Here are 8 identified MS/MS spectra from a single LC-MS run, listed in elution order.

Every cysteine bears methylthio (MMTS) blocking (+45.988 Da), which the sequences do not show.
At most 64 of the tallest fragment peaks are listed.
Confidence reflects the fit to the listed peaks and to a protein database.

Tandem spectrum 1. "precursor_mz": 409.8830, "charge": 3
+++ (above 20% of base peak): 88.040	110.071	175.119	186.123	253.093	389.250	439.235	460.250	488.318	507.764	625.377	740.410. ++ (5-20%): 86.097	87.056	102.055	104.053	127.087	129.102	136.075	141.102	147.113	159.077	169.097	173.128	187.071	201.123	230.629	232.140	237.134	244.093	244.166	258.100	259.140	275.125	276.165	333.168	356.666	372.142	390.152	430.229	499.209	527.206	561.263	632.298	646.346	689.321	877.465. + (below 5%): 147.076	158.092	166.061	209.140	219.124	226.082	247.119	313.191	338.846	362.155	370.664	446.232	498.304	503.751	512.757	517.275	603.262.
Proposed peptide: NVHHDHVLTR
Estimated probability: 0.99
PTMs: none | Elemental formula: C52H82N20O15 | From protein: Sterol esterase 1 (YEH1, Q07804)
Interpreted peaks:
86.097  imm(L/I)
87.056  a(1)
88.040  imm(D)
110.071  imm(H)
158.092  y(1)-NH3
175.119  y(1)
186.123  a(2)
209.140  VH-CO internal
237.134  VH internal
253.093  HD internal
259.140  y(2)-NH3
275.125  HH internal
276.165  y(2)
313.191  y(5)++
333.168  b(3)-H2O
338.846  y(8)+++
362.155  b(6)-NH3++
370.664  b(6)++
389.250  y(3)
390.152  HHD internal
430.229  y(7)-H2O++
439.235  y(7)++
488.318  y(4)
507.764  y(8)++
527.206  HHDH internal
603.262  b(5)
625.377  y(5)
740.410  y(6)
877.465  y(7)

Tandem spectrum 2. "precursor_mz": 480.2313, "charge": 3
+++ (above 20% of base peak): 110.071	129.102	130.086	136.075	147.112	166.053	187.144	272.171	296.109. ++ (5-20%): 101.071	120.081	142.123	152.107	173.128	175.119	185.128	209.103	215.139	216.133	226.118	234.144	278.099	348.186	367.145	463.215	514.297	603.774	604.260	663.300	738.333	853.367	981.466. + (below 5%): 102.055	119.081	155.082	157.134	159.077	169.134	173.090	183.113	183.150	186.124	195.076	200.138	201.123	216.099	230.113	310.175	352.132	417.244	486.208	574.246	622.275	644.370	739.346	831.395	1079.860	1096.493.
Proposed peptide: LTQDKDFQDNSK
Estimated probability: 0.99
PTMs: none | Elemental formula: C60H95N17O24 | From protein: Pyruvate decarboxylase isozyme 2 (PDC5, P16467)
Interpreted peaks:
101.071  imm(Q)
120.081  imm(F)
129.102  y(1)-H2O
130.086  y(1)-NH3
147.112  y(1)
187.144  a(2)
215.139  b(2)
216.133  y(2)-H2O
234.144  y(2)
348.186  y(3)
463.215  y(4)
574.246  y(5)-NH3
603.774  y(10)-H2O++
604.260  y(10)-NH3++
663.300  y(11)++
738.333  y(6)
831.395  b(7)-NH3
853.367  y(7)
981.466  y(8)
1096.493  y(9)

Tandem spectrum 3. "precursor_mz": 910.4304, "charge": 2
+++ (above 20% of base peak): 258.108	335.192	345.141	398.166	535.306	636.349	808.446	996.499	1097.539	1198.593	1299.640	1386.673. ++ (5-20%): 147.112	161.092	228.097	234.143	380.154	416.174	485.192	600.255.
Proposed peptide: STSSASTTTSSWTTVTSK
Estimated probability: 0.99
PTMs: none | Elemental formula: C74H122N20O33 | From protein: Protein SMY2 (SMY2, P32909)
Interpreted peaks:
147.112  y(1)
161.092  a(2)
234.143  y(2)
258.108  b(3)-H2O
335.192  y(3)
345.141  b(4)-H2O
416.174  b(5)-H2O
535.306  y(5)
636.349  y(6)
996.499  y(9)
1097.539  y(10)
1198.593  y(11)
1299.640  y(12)
1386.673  y(13)

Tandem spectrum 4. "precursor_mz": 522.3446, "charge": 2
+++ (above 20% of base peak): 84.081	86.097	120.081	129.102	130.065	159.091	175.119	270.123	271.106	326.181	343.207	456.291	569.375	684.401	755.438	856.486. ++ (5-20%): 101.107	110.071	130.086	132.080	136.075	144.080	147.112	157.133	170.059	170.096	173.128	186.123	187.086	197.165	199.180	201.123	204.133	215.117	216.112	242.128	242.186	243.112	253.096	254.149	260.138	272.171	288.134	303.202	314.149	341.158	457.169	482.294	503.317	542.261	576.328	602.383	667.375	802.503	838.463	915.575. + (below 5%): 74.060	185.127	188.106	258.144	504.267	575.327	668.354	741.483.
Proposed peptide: KLSIVSLVGK
Estimated probability: 0.90
PTMs: none | Elemental formula: C48H90N12O13 | From protein: Aspartokinase (HOM3, P10869)
Interpreted peaks:
84.081  imm(K-NH3)
86.097  imm(L/I)
101.107  a(1)
129.102  y(1)-H2O
130.086  y(1)-NH3
147.112  y(1)
186.123  y(2)-H2O
204.133  y(2)
242.186  b(2)
303.202  y(3)
503.317  y(5)
602.383  y(6)
741.483  b(7)
802.503  y(8)

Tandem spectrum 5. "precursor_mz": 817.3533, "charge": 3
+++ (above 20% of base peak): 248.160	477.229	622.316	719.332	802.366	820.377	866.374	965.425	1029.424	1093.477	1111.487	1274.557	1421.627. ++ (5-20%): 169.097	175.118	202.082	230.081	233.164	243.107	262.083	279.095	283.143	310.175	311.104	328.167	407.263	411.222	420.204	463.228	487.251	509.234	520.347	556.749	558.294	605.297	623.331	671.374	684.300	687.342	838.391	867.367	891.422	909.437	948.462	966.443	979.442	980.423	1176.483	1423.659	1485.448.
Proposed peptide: EELHLTDASDYFYM(+15.99)NQGGDTK
Estimated probability: 0.99
PTMs: oxidation on M14 | Elemental formula: C105H152N26O40S | From protein: Myosin-2 (MYO2, P19524)
Interpreted peaks:
243.107  NQ internal
248.160  y(2)
262.083  M(+15.99)N internal
279.095  DY internal
311.104  YM(+15.99) internal
420.204  y(4)
477.229  y(5)
509.234  b(4)
605.297  y(6)
622.316  b(5)
719.332  y(7)
802.366  y(8)-CH4SO
820.377  b(7)-H2O
838.391  b(7)
866.374  y(8)
891.422  b(8)-H2O
909.437  b(8)
965.425  y(9)-CH4SO
1029.424  y(9)
1093.477  b(10)-H2O
1111.487  b(10)
1176.483  y(10)
1274.557  b(11)
1421.627  b(12)

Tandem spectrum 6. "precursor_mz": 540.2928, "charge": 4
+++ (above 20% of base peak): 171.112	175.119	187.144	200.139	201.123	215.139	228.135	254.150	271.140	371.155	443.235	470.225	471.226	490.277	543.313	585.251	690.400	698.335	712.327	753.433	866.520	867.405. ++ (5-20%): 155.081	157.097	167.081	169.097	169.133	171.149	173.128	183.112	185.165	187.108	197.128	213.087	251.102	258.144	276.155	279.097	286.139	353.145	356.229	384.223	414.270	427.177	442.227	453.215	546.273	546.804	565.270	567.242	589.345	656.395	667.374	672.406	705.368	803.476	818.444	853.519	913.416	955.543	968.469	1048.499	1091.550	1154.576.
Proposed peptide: GAYKEYIAGIHEGLLGPIEK
Estimated probability: 0.90
PTMs: none | Elemental formula: C100H156N24O29 | From protein: Mitochondrial import inner membrane translocase subunit TIM54 (TIM54, P47045)
Interpreted peaks:
258.144  y(2)-H2O
276.155  y(2)
543.313  y(5)
546.804  y(10)++
656.395  y(6)
667.374  y(13)++
712.327  b(6)
955.543  y(9)

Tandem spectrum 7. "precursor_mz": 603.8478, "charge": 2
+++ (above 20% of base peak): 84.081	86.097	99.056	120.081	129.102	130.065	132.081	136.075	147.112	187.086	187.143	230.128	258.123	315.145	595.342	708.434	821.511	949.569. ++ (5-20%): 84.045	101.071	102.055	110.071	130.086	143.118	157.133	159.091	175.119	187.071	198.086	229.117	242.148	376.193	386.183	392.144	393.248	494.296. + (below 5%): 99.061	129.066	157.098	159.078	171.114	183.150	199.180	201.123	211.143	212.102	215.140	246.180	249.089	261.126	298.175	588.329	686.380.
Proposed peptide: AWGALITTFVK
Estimated probability: 0.99
PTMs: none | Elemental formula: C59H91N13O14 | From protein: Nucleoporin NUP188 (NUP188, P52593)
Interpreted peaks:
84.081  imm(K-NH3)
86.097  imm(L/I)
101.071  GA-CO internal
120.081  imm(F)
129.066  GA internal
129.102  y(1)-H2O
130.086  y(1)-NH3
147.112  y(1)
159.091  imm(W)
187.143  IT-CO internal
215.140  IT internal
230.128  a(2)
242.148  GAL internal
246.180  y(2)
258.123  b(2)
298.175  y(5)++
315.145  b(3)
386.183  b(4)
393.248  y(3)
494.296  y(4)
595.342  y(5)
708.434  y(6)
821.511  y(7)
949.569  y(9)

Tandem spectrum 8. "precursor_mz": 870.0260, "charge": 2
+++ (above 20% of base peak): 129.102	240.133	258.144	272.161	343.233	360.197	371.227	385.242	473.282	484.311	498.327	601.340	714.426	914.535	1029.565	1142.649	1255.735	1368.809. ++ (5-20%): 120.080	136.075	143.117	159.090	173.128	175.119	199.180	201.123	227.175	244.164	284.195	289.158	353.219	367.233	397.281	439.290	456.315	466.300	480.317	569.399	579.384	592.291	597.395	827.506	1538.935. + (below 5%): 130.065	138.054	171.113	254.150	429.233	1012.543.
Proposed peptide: VTGILLLDSLIQLANR
Estimated probability: 0.99
PTMs: none | Elemental formula: C78H139N21O23 | From protein: Nucleoporin NUP192 (NUP192, P47054)
Interpreted peaks:
143.117  GI-CO internal
171.113  GI internal
173.128  a(2)
175.119  y(1)
199.180  IL-CO internal
201.123  b(2)
227.175  IL internal
240.133  b(3)-H2O
254.150  TGI-H2O internal
258.144  b(3)
272.161  TGI internal
284.195  GIL internal
289.158  y(2)
343.233  a(4)
353.219  b(4)-H2O
360.197  y(3)
371.227  b(4)
385.242  TGIL internal
397.281  GILL internal
429.233  LLDS internal
456.315  a(5)
466.300  b(5)-H2O
473.282  y(4)
484.311  b(5)
569.399  a(6)
579.384  b(6)-H2O
597.395  b(6)
601.340  y(5)
714.426  y(6)
827.506  y(7)
914.535  y(8)
1012.543  y(9)-NH3
1029.565  y(9)
1142.649  y(10)
1255.735  y(11)
1368.809  y(12)
1538.935  y(14)

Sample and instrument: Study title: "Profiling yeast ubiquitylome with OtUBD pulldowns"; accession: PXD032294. Organism of origin: Saccharomyces cerevisiae. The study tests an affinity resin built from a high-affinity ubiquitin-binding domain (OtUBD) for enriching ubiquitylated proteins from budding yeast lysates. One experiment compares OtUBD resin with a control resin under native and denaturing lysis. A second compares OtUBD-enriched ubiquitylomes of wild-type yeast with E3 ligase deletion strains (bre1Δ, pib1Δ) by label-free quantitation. The sample: material: whole cell lysate, affinity pulldown eluate; medium: YPD; time: mid-exponential phase. Proteolysis: trypsin. Instrument used: Q Exactive.